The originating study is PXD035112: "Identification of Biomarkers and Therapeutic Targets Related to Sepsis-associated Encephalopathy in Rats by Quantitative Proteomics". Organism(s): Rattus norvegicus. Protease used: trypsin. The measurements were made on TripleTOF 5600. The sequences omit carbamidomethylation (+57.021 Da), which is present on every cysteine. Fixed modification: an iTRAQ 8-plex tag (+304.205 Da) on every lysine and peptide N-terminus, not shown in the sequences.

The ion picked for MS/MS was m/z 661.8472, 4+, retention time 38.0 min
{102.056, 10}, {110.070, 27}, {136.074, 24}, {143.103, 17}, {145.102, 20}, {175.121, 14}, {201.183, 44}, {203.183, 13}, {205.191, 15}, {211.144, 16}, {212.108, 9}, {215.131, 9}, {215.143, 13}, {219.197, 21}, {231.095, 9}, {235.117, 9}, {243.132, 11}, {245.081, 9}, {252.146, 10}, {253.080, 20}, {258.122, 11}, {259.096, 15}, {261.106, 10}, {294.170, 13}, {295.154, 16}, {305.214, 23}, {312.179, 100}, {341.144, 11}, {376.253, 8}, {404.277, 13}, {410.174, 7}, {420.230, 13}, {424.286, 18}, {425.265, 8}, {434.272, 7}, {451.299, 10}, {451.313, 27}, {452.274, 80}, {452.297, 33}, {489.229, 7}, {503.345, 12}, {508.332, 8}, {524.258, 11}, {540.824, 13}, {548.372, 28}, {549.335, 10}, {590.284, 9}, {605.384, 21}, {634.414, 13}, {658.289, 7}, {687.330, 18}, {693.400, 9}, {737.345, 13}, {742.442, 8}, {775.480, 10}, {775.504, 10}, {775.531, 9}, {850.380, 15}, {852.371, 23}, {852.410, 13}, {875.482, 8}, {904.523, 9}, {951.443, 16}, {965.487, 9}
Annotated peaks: 451.313 = y(1), 548.372 = y(2), 605.384 = y(3), 742.442 = y(4), 540.824 = y(8)^2, 420.230 = b(1), 737.345 = b(4), 852.371 = b(5), 965.487 = b(6), 102.056 = imm(E), 110.070 = imm(H)
Candidate: DTSEDIEELVEPVAAHGPK
How sure: 90%
Elemental formula: C101[13C]14H186N28[15N]2O40
Theoretical neutral mass: 2643.3853 Da
Intensity explained: 18%
Protein match: 26S proteasome non-ATPase regulatory subunit 1 (Psmd1, O88761)
Position in protein: 916-934
Precursor neutral mass: 2643.360 Da
Order not fixed by the main ion series: T2-E4, E7-E11, P12-A15